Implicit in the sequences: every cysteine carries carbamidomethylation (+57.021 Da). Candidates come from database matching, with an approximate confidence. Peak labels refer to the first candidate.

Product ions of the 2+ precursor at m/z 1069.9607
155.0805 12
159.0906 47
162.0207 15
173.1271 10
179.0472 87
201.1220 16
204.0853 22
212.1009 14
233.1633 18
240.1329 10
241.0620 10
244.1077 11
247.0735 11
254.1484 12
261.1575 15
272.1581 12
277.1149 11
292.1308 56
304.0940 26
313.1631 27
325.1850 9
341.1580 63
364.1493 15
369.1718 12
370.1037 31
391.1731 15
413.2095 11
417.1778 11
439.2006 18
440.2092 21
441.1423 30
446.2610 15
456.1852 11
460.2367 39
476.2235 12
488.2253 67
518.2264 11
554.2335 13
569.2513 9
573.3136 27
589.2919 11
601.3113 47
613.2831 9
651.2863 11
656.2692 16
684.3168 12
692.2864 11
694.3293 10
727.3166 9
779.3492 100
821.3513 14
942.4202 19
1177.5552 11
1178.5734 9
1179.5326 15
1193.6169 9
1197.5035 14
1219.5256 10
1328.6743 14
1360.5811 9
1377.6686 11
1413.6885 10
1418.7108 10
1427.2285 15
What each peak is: 779.3492 is y6, 179.0472 is y1, 488.2253 is int. PGWF, 341.1580 is int. PGW, 292.1308 is y2, 159.0906 is Imm-W, 601.3113 is int. PGWFL, 304.0940 is b3, 942.4202 is y7, 439.2006 is y3, 391.1731 is int. GWF, 364.1493 is int. SFE, 821.3513 is b8-H2O, 1197.5035 is b12, 272.1581 is int. GLT, 254.1484 is int. GLT-H2O, 247.0735 is b2, 518.2264 is b5, 692.2864 is b7, 417.1778 is b4
First choice: DMGLTSSFESAAYPGWFLC (confidence 99%)
Formula: C97H135N21O30S2; Theoretical neutral mass: 2137.9125 Da; Precursor error: -2.6 ppm; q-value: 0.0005; Protein: Interleukin-36 receptor antagonist protein (IL36RN, Q9UBH0); Taxon: Homo sapiens; Neutral mass: 2137.907 Da

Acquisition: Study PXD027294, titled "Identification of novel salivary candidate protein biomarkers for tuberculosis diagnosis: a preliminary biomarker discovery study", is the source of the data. Sample from Homo sapiens. Salivary proteins methanol/chloroform precipitated, FASP trypsin digestion, C18 desalting; nanoLC C18 (60 min 6-40% acetonitrile gradient) on Q Exactive Orbitrap, top-10 data-dependent acquisition, positive mode. Recorded for this sample: material: saliva. Enzymatic digestion was performed using trypsin. Recorded with HCD fragmentation (instrument: Q Exactive).